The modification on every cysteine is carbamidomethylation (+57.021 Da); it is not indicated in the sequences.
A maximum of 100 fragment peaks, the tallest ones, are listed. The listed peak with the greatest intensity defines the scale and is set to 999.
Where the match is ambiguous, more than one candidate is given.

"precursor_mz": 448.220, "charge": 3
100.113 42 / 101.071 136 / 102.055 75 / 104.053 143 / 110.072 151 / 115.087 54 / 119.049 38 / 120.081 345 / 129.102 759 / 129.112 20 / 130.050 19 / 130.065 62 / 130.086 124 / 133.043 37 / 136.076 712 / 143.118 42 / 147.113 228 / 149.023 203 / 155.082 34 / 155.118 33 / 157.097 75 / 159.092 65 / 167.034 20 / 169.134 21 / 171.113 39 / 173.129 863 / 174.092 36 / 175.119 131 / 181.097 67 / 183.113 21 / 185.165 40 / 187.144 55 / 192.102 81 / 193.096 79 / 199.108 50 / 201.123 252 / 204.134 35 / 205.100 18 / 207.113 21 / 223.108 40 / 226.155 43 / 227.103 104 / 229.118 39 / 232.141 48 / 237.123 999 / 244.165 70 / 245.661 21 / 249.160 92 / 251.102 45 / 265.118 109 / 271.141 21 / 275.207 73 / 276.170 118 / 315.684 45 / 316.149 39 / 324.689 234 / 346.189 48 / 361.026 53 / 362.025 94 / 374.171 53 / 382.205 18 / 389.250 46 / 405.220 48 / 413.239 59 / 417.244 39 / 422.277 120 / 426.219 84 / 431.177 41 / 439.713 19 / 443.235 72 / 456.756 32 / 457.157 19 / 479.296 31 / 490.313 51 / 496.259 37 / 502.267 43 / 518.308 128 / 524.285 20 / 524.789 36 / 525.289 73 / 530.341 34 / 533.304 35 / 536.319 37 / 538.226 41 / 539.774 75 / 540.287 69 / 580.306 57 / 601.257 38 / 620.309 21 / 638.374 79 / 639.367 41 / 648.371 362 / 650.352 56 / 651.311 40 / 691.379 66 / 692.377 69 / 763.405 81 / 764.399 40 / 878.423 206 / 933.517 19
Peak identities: 147.113 y1 +K, 275.207 y2 +K, 422.277 y3 +F, 648.371 y5 +PE, 324.689 y5++, 763.405 y6 +D, 382.205 y6++, 878.423 y7 +D, 439.713 y7++, 496.259 y8++ +L, 539.774 y9++ +S, 265.118 b2 +TY, 129.102 y1-H2O, 130.086 y1-NH3, 533.304 y4-H2O, 315.684 y5-H2O++, 237.123 a2, 316.149 internal SLD, 374.171 internal PEF, 431.177 internal SLDD, 457.157 internal DDPE, 502.267 internal PEFK, 102.055 imm. E, 120.081 imm. F, 136.076 imm. Y
Matches:
* TYSLDDPEFKK - 0.99
Share of listed intensity explained: 48%
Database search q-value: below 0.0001
Source protein: Steroid 21-hydroxylase (NEMVEDRAFT_v1g164939, A7S0I4)
Protein positions: 164-174
Taxon: Nematostella vectensis
Order not fixed by the main ion series: T1-Y2, P7-E8

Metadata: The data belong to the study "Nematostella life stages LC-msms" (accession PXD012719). The sample was prepared from Nematostella vectensis. Digested with trypsin. Recorded with HCD fragmentation (instrument: Q Exactive).